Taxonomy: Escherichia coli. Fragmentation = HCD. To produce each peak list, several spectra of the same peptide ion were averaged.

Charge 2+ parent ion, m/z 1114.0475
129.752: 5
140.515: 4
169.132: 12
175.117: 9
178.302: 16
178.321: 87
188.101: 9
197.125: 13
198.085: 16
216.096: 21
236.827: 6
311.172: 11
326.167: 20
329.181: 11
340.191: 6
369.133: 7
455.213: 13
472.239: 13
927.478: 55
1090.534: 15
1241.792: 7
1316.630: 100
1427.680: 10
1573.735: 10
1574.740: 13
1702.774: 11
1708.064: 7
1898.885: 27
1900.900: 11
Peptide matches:
  NTIPVEEQPEYPGNLELER (90%)
Modifications: none; Molecular formula: C97H151N25O35; Matched intensity: 69%; Bond coverage: 8 of 18; Protein: Pyruvate dehydrogenase E1 component (aceE, P0AFG8); Position in protein: 62-80; Organism: Escherichia coli
Fragment matches:
- y1+, 175.12
- y8+, 927.48
- y9+, 1090.53
- y11+, 1316.63
- y13+, 1573.74
- y14+, 1702.77
- y16+, 1898.89
- b2+, 216.10
- b3+, 329.18
- y12-NH3+, 1427.68
- b2-H2O+, 198.09
- b3-H2O+, 311.17
- a2+, 188.10
- int(PV-CO), 169.13
- int(PV), 197.13
- int(PVE), 326.17
- int(PVEE), 455.21
- y13+ isotope, 1574.74